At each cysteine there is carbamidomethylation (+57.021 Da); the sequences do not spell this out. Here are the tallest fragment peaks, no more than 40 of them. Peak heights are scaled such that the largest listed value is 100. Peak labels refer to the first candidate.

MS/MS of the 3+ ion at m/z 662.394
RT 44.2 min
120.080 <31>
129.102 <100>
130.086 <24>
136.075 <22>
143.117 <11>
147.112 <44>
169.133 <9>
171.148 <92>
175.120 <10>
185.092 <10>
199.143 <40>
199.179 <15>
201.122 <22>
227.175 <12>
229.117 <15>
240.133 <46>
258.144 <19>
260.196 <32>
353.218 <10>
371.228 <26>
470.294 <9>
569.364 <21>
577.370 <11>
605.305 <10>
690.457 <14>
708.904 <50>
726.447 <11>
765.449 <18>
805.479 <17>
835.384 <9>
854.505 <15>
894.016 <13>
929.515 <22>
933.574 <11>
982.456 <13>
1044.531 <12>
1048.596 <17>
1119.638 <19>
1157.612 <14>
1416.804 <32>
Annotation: y1-H2O 129.102, a2 171.148, y13²⁺ 708.904, int. EK-H2O 240.133, y1 147.112, b2 199.143, y13 1416.804, y2 260.196, imm F 120.080, int. EKL 371.228, y1-NH3 130.086, int. SI 201.122, b5 569.364, y10 1119.638, int. EK 258.144, y14²⁺ 765.449, y7 805.479, y9 1048.596, int. VE 229.117, int. IL-CO 199.179, y6 690.457, y16²⁺ 894.016, int. IL 227.175, y8 933.574, y5 577.370, int. EKL-H2O 353.218, int. PS 185.092, int. VEKL 470.294
Matches:
- VVEKLPSIADKDIGFILK, probability 0.99
Mods: none
Chemical formula: C93H157N21O26
Calculated monoisotopic mass: 1984.1609 Da
Intensity explained: 83%
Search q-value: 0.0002
Order taken from the database: E3-K4, P6-I8, G14-I16

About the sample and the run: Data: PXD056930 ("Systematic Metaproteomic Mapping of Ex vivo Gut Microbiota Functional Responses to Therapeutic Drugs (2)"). Sample conditions: organism: human gut metagenome; material: feces (ex vivo cultured gut microbiota). The enzyme used for digestion was trypsin. The peptide ions were fragmented by HCD; the mass spectrometer was Orbitrap Exploris 480.